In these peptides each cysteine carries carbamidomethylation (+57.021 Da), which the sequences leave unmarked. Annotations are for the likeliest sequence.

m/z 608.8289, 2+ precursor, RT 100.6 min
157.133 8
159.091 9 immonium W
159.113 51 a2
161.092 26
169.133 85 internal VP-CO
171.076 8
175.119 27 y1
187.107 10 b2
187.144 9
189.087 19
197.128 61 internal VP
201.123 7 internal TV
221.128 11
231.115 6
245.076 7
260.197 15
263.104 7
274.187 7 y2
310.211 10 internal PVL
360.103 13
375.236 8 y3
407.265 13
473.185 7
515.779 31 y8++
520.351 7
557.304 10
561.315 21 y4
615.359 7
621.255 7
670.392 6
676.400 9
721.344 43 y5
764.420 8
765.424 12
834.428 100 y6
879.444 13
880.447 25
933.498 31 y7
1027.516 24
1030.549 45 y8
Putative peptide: SVPVLCWTVR (high)
Elemental formula: C55H89N15O14S
Mass error: -0.1 ppm
Share of listed intensity explained: 66%
Bond coverage: 8 of 9
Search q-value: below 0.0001
Protein: Glycerophosphoryl diester phosphodiesterase, putative (SPO3731, Q5LM33)
Probable co-eluting peptide: STFDEDLFLK (2+), giving 189.087 b2 | 260.197 y2 | 407.265 y3 | 520.351 y4 | 764.420 y6 | 879.444 y7

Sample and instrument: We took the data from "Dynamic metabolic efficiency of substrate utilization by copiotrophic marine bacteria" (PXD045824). Species listed for the study: Alteromonas macleodii and Ruegeria pomeroyi DSS-3. Digestion: trypsin. Recorded on Orbitrap Fusion.